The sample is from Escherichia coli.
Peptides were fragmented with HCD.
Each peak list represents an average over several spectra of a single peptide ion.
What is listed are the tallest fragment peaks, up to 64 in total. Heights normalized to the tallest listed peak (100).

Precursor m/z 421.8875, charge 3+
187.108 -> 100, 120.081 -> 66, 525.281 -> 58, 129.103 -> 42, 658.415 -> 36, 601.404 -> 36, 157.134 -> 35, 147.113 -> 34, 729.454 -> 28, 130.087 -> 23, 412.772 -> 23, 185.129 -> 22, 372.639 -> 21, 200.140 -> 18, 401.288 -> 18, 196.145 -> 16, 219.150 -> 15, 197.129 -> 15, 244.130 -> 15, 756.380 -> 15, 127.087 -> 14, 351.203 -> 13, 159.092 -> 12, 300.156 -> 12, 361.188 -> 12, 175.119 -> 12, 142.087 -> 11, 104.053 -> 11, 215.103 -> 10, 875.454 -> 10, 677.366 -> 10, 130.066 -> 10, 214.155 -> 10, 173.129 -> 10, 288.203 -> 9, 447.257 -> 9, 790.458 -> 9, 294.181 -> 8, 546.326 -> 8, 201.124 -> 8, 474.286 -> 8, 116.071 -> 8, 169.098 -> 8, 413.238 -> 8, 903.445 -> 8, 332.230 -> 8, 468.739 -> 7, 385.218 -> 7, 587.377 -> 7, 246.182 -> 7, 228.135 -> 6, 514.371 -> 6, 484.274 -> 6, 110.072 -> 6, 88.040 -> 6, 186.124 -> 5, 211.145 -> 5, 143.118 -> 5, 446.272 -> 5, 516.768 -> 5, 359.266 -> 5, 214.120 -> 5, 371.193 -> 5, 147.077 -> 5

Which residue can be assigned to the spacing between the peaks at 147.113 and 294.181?
The interval measures 147.068 and matches phenylalanine (F), residue mass 147.068.

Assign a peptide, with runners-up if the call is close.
{"DVLRDQWGFK": "high, 99%"}

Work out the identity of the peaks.
147.113 y1 +K
294.181 y2 +F
351.203 y3 +G
468.739 y7 2+
525.281 y8 2+ +L
215.103 b2 +DV
129.103 y1-H2O
130.087 y1-NH3
516.768 y8-NH3 2+
88.040 a1
187.108 a2
385.218 int. LRD
120.081 immonium F
159.092 immonium W